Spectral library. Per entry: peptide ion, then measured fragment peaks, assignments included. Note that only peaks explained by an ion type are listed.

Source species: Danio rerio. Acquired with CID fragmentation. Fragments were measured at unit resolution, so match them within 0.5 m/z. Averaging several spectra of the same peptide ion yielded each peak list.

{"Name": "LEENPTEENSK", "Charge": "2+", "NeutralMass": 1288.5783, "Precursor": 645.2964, "peaks": [[243.20, 246, "b2"], [372.20, 120, "b3"], [402.60, 130, "y7^2+"], [477.20, 296, "y4"], [486.20, 316, "b4"], [566.20, 69, "b5-NH3"], [707.40, 163, "y6"], [795.40, 92, "b7-H2O"], [804.40, 999, "y7"], [918.40, 508, "y8"], [942.40, 84, "b8"], [1047.60, 416, "y9"]]}
Conf.: 99%

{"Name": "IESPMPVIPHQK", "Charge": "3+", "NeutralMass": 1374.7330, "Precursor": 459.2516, "peaks": [[243.00, 194, "b2"], [409.80, 103, "y7^2+"], [453.20, 658, "p-H2O^3+"], [509.40, 266, "y4"], [510.40, 59, "y4 M+1"], [523.80, 121, "y9^2+"], [558.40, 240, "b5"], [567.40, 999, "y10^2+"], [622.40, 47, "y5"], [632.20, 42, "y11^2+"], [754.40, 70, "b7"], [818.60, 92, "y7"], [819.60, 55, "y7 M+1"]]}
Conf.: 99%